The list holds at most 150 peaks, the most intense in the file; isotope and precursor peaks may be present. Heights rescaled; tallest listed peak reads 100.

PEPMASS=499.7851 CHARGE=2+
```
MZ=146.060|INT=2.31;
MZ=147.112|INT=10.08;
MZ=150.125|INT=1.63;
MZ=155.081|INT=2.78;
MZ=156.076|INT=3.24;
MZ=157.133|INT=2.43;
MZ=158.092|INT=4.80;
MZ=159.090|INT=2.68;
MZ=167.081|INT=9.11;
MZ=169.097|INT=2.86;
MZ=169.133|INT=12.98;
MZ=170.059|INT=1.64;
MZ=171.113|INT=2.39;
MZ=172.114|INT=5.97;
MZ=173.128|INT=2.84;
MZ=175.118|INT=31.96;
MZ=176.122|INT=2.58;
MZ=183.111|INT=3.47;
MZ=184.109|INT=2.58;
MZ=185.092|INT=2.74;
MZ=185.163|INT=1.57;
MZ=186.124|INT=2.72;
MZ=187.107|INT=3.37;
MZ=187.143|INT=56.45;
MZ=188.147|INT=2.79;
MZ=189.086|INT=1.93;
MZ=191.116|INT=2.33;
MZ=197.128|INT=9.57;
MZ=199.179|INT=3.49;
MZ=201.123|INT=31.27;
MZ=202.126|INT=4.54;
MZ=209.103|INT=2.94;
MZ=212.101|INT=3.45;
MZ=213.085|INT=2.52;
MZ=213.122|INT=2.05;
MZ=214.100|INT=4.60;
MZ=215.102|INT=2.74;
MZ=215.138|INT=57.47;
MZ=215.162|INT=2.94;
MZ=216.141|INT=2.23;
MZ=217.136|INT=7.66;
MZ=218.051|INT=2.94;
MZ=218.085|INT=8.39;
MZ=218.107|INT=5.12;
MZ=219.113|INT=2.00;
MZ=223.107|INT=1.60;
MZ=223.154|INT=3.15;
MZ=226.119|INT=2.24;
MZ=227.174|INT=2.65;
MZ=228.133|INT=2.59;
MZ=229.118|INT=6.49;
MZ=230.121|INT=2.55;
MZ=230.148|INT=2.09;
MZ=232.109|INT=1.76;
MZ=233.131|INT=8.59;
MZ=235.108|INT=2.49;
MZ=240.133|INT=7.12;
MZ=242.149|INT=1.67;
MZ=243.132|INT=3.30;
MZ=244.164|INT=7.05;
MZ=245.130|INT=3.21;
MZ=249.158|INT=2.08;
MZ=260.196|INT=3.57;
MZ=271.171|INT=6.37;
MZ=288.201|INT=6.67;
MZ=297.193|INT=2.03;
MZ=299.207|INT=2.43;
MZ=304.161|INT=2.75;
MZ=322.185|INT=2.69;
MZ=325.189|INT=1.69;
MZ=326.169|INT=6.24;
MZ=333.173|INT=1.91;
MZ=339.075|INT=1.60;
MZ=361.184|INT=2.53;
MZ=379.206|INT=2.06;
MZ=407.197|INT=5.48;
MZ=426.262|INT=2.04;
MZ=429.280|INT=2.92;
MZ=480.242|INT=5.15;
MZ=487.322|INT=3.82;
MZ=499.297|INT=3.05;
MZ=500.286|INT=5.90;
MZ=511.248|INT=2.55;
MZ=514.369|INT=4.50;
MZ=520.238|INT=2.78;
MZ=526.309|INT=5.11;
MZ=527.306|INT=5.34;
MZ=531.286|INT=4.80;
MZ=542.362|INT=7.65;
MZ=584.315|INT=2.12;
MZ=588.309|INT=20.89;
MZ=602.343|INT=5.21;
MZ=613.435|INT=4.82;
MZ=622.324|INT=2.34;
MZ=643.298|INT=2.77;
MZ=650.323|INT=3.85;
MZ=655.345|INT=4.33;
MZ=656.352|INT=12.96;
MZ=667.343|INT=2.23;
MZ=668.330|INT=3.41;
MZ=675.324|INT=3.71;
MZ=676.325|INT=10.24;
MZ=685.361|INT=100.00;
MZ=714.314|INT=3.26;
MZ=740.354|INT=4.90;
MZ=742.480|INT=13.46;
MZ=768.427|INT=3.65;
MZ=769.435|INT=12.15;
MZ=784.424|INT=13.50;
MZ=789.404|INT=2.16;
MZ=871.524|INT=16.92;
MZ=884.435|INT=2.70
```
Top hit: TIVPGGLADR (firm, 99%)
Elemental formula: C43H75N13O14
Matched intensity: 44%
Bonds covered: 6 of 9
Source protein: InaD-like protein (PATJ, Q8NI35)
Position in protein: 274-283
Taxon: Homo sapiens
Residues the ladder does not order: T1-I2, G6-L7, A8-D9
Fragment ions: internal-PG 155.081; y1-NH3 158.092; internal-GL 171.113; y1 175.118; y1 isotope 176.122; a2 187.143; a2 isotope 188.147; b2-H2O 197.128; internal-PGG 212.101; b2 215.138; b2 isotope 216.141; internal-GGL 228.133; internal-GLA 242.149; internal-PGGL 325.189; y3 361.184; internal-PGGLAD 511.248; y5 531.286; y6 588.309; y7-NH3 668.330; y7 685.361; y8 784.424

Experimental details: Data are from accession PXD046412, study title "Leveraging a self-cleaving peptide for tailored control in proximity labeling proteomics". Derived from Homo sapiens. Recorded for this sample: material: cells; extract: streptavidin pull-down of biotinylated proteins. For digestion, trypsin was used. Tandem mass spectra were obtained on Q Exactive HF. Fragment m/z values are singly charged equivalents where a charge could be assigned, and as recorded otherwise.